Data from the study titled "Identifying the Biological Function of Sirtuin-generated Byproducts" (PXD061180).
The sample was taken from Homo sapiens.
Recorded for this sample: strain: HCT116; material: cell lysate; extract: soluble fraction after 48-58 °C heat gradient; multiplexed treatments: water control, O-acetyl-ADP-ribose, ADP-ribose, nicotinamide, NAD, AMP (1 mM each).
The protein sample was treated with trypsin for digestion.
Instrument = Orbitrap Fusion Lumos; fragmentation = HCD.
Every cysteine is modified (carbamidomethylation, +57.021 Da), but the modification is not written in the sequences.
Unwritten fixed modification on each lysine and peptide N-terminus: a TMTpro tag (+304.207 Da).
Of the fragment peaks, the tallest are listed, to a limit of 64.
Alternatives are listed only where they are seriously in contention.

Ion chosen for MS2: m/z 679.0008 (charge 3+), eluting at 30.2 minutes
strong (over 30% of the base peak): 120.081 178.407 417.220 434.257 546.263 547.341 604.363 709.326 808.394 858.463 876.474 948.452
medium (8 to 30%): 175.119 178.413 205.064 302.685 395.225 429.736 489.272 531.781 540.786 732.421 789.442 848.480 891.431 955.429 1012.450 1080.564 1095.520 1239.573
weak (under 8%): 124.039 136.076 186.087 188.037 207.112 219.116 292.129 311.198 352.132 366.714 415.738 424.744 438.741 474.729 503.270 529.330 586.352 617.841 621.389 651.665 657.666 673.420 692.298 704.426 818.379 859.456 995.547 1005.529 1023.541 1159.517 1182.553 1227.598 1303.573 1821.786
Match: ELGQGSFGM[+15.9949]VYEGNAR, confident
Mods: oxidation on M9; Monoisotopic mass: 2033.9801 Da; Mass error: +0.2 ppm; Explained intensity: 73%; Bond coverage: 13 of 15; Protein match: Insulin receptor (INSR, P06213); Location: 1028-1043; Organism: Homo sapiens; Measured neutral mass: 2033.981 Da; Stretches of unproven order: G13-A15
What each peak is:
- y6, 709.326
- y9-CH4SO, 948.452
- y7, 808.394
- immonium F, 120.081
- b6, 876.474
- b2, 547.341
- y4, 417.220
- b1, 434.257
- b3, 604.363
- b6-H2O, 858.463
- y5, 546.263
- y9, 1012.450
- b4, 732.421
- b5, 789.442
- y10-CH4SO, 1095.520
- b8, 1080.564
- y8-CH4SO, 891.431
- y12-CH4SO, 1239.573
- internal-GM[+15.9949], 205.064
- a6, 848.480
- y8, 955.429
- y1, 175.119
- b7, 1023.541
- y10, 1159.517
- internal-FGM[+15.9949], 352.132
- internal-GQ, 186.087
- immonium Y, 136.076
- a4, 704.426
- b2-H2O, 529.330
- a7, 995.547
- internal-GSF, 292.129
- b9, 1227.598
- b7-H2O, 1005.529
- y11-CH4SO, 1182.553
- parent-CH4SO+++, 657.666
- y6-NH3, 692.298
- b3-H2O, 586.352
- y12, 1303.573